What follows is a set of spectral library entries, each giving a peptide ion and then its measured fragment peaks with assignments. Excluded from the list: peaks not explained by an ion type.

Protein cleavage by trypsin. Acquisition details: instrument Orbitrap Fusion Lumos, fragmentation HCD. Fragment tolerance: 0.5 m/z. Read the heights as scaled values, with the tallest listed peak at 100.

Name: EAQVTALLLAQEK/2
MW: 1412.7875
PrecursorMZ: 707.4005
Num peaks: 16
311.09 42 b3-H2O
329.28 34 b3
411.22 16 b4-NH3
428.27 22 b4
475.30 27 y4
512.31 21 b5-NH3
529.47 24 b5
588.37 23 y5
701.42 19 y6
814.58 38 y7
826.69 22 b8
885.57 41 y8
986.66 100 y9
987.63 38 y9 isotope
1085.75 22 y10
1086.63 16 y10 isotope
Assignment confidence: near certain, 99%

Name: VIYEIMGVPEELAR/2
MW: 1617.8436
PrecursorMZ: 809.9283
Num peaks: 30
175.14 5 y1
185.22 18 a2
213.21 21 b2
246.16 2 y2
342.18 3 y3-NH3
376.25 14 b3
377.24 3 b3 isotope
477.32 9 a4
488.35 7 y4
505.29 31 b4
506.31 6 b4 isotope
590.44 4 a5
618.39 8 b5
619.42 2 b5 isotope
697.44 7 y6-NH3
714.42 93 y6
715.43 28 y6 isotope
806.44 4 b7
813.47 14 y7
814.45 5 y7 isotope
870.53 100 y8
871.50 33 y8 isotope
1001.62 96 y9
1114.68 43 y10
1115.67 19 y10 isotope
1225.71 3 y11-H2O
1243.72 22 y11
1244.69 10 y11 isotope
1406.76 29 y12
1407.74 17 y12 isotope
Assignment confidence: near certain, 99%